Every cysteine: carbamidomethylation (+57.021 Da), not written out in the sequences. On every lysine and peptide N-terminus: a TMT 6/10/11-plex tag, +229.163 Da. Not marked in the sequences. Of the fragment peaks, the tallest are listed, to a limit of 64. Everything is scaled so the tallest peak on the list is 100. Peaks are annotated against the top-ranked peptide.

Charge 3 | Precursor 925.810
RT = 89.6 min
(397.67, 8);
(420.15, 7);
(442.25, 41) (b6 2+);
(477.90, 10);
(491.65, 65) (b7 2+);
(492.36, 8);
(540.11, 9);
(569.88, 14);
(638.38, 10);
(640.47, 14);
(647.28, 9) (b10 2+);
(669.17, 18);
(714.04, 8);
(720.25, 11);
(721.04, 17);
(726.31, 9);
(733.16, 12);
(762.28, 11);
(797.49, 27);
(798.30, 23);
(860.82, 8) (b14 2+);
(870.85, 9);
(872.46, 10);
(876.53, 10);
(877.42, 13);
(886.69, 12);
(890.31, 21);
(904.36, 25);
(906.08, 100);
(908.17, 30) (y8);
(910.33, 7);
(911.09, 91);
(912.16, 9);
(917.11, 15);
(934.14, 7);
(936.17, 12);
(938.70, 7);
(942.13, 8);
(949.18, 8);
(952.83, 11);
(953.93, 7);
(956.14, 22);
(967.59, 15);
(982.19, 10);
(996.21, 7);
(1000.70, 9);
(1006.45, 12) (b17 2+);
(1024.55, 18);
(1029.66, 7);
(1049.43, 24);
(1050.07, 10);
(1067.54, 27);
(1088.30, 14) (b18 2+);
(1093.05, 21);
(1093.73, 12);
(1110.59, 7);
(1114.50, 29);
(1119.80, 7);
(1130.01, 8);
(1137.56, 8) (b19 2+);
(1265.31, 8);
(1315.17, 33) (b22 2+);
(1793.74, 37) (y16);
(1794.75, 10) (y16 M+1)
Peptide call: THTQDAVPLTLGQEFSGYVQQVQ
Assignment confidence: 0.99
Alternatives: nothing close
Calculated mass: 2774.4078 Da; Share of listed intensity explained: 24%; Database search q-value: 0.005; Neutral mass: 2774.408 Da; Peptide ends: one end was not made by the enzyme; Residues whose order the peaks leave open: T1-A6, P8-T10, L11-E14, S16-G17, Q20-V22

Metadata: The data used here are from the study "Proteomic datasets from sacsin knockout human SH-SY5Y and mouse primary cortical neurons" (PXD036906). Organism of origin: Mus musculus. The sample was digested using trypsin. Peptide fragmentation: CID. Fragments were measured at unit resolution, so match them within 0.5 m/z.